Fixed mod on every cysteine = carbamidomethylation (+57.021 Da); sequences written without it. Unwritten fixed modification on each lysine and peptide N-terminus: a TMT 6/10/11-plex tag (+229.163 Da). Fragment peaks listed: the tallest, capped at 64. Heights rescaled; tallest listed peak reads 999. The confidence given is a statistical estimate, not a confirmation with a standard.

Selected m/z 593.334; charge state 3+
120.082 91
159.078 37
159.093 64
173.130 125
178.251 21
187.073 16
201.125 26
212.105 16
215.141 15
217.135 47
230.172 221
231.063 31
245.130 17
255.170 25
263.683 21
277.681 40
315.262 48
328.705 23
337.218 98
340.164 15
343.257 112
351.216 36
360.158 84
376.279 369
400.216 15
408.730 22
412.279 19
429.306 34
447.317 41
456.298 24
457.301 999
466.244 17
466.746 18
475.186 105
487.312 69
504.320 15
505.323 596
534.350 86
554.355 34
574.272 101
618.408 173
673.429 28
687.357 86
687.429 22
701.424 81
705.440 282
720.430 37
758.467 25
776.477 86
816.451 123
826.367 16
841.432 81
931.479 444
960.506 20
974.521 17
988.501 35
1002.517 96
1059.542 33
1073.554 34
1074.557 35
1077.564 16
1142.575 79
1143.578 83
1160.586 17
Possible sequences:
  INPFDDAASLEK | firm, 99%
Intensity explained: 82% | Bond coverage: 11 of 11 | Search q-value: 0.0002 | Protein match: ATP-dependent endonuclease of the OLD family-like protein (Dhaf_4449, B8FVQ2) | Location: 147-158 | Taxon: Desulfitobacterium hafniense | Neutral mass: 1776.980 Da
Peak assignments: imm F 120.082, internal-AS 159.078, internal-SL-CO 173.130, internal-DA 187.073, internal-SL 201.125, internal-NP 212.105, internal-PF-CO 217.135, tag ion 230.172, internal-DD 231.063, internal-PF 245.130, a1 315.262, b1 343.257, internal-PFD 360.158, y1 376.279, a2 429.306, b2 457.301, internal-PFDD 475.186, y2-H2O 487.312, y2 505.323, b3 554.355, y3 618.408, a4 673.429, y4-H2O 687.429, b4 701.424, y4 705.440, y5-H2O 758.467, y5 776.477, b5 816.451, b6 931.479, a7 974.521, b7 1002.517, b8 1073.554, b8 isotope 1074.557, y8 1077.564, b9-H2O 1142.575, b9-H2O isotope 1143.578, b9 1160.586

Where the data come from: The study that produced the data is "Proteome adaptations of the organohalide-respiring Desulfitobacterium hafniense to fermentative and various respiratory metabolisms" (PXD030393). The material is from Desulfitobacterium hafniense DCB-2. Sample conditions: strain: DCB-2; material: cells; extract: OFF-Gel peptide fraction; fraction: 01. enzyme=trypsin. Measured on Orbitrap Fusion Lumos (HCD).